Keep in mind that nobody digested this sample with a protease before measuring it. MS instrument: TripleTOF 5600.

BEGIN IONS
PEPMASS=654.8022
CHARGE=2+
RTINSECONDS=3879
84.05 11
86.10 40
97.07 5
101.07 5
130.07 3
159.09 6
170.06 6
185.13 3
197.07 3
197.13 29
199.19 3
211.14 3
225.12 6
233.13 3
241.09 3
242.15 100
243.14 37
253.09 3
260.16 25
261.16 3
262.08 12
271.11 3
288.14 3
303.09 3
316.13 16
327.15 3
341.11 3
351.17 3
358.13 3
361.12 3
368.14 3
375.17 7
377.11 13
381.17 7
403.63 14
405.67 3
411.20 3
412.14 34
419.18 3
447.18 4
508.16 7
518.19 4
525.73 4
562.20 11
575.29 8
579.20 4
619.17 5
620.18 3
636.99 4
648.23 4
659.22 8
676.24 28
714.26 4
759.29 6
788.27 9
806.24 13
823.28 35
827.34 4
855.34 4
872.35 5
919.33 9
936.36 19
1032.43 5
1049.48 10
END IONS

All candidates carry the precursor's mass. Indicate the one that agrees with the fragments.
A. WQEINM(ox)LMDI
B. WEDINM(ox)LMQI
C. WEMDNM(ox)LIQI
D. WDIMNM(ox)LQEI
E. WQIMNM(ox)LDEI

Choose C, WEMDNM(ox)LIQI. Matches (b and y ions) = 0 for A, 2 for B, 7 for C, 0 for D and 0 for E.

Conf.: confident
Fragment annotation:
ion	m/z
L/I immonium	86.10
W immonium	159.09
y2-H2O	242.15
y2-NH3	243.14
y2	260.16
a2	288.14
b2	316.13
int(MDN)	361.12
int(NM(ox)L)	375.17
b3	447.18
int(MDNM(ox))	508.16
b4	562.20
b5-NH3	659.22
b5	676.24
b6-NH3	806.24
b6	823.28
b7-NH3	919.33
b7	936.36
b8-NH3	1032.43